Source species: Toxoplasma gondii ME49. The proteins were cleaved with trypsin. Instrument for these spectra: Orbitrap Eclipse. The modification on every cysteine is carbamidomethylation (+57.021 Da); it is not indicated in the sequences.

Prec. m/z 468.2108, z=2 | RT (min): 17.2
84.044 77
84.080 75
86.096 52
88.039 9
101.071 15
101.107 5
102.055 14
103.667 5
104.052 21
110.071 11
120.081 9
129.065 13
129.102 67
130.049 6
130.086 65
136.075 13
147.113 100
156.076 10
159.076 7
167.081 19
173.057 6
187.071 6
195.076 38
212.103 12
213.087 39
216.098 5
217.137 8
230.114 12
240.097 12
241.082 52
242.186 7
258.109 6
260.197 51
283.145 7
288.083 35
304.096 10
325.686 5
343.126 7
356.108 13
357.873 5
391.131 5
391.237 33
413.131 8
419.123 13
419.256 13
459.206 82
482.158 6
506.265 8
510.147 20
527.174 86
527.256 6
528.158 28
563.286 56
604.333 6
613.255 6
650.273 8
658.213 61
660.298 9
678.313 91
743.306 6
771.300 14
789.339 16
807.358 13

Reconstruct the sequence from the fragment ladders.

The precursor has m/z 468.2108 and charge 2+, which gives a neutral mass of 934.407 Da.

y ions read from the C-terminal end; the starting point is water plus a proton (19.018):
y1 147.113: +128.095 = K
y2 260.197: +113.084 = L/I
y3 391.237: +131.040 = M
y4 506.265: +115.028 = D
y5 563.286: +57.021 = G
y6 678.313: +115.027 = D
y7 807.358: +129.045 = E
MH+ minus the last y ion: 128.06 = Q

Peptide match QEDGDMLK; calc. mass 934.407 Da. The steps do not tell L from I, so the letters chosen there are not shown by the ladders.

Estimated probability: 99%
Interpreted peaks: 147.113 y1, 260.197 y2, 391.237 y3, 506.265 y4, 563.286 y5, 678.313 y6, 807.358 y7, 258.109 b2, 129.102 y1-H2O, 130.086 y1-NH3, 242.186 y2-H2O, 660.298 y6-H2O, 789.339 y7-H2O, 240.097 b2-H2O, 241.082 b2-NH3, 356.108 b3-NH3, 413.131 b4-NH3, 527.174 b5-H2O, 528.158 b5-NH3, 658.213 b6-H2O, 771.300 b7-H2O, 101.071 a1, 230.114 a2, 459.206 prec-H2O²⁺, 173.057 int DG, 288.083 int DGD, 304.096 int GDM, 419.123 int DGDM, 84.044 imm. E-H2O, 84.080 imm. K-NH3, 86.096 imm. L/I, 88.039 imm. D, 101.107 imm. K, 102.055 imm. E, 104.052 imm. M